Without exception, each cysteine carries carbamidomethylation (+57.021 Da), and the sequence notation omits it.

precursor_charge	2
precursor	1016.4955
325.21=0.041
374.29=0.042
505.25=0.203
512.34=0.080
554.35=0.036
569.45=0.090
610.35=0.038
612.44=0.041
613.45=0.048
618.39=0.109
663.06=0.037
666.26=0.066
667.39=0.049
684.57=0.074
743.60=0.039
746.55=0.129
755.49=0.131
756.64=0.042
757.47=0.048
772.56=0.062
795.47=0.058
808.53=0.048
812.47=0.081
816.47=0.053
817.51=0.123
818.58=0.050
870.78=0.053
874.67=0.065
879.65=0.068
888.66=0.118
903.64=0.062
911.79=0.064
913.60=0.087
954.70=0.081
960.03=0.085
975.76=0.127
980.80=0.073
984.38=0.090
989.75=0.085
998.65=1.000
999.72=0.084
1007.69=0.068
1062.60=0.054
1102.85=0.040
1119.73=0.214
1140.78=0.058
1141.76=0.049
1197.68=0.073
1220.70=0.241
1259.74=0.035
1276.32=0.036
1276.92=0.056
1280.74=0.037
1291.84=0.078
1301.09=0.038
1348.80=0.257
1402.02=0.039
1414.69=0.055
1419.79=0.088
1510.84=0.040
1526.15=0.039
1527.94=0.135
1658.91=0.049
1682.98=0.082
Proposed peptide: [+26.0157]-LSNGNTAGATGSSAAQIMAQR
Posterior probability: 0.65
Alternatives: other (0.35)
Measured neutral mass: 2030.976 Da
Peak labels: 374.29 [y3], 505.25 [y4], 618.39 [y5], 746.55 [y6], 817.51 [y7], 888.66 [y8], 975.76 [y9], 1062.60 [y10], 1119.73 [y11], 1220.70 [y12], 1291.84 [y13], 1348.80 [y14], 1419.79 [y15], 903.64 [y19²⁺], 512.34 [b5], 613.45 [b6], 684.57 [b7], 812.47 [b9], 913.60 [b10], 1414.69 [b16], 1527.94 [b17], 1658.91 [b18], 795.47 [b9-NH3], 1197.68 [b14-H2O], 1510.84 [b17-NH3], 1007.69 [prec-H2O²⁺], 818.58 [y7 13C]

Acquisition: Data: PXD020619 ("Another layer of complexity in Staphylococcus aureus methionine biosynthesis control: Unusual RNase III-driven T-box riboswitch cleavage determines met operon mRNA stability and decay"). The sample was obtained from Staphylococcus aureus subsp. aureus str. Newman. The digestion used trypsin. Fragment tolerance: 0.5 m/z.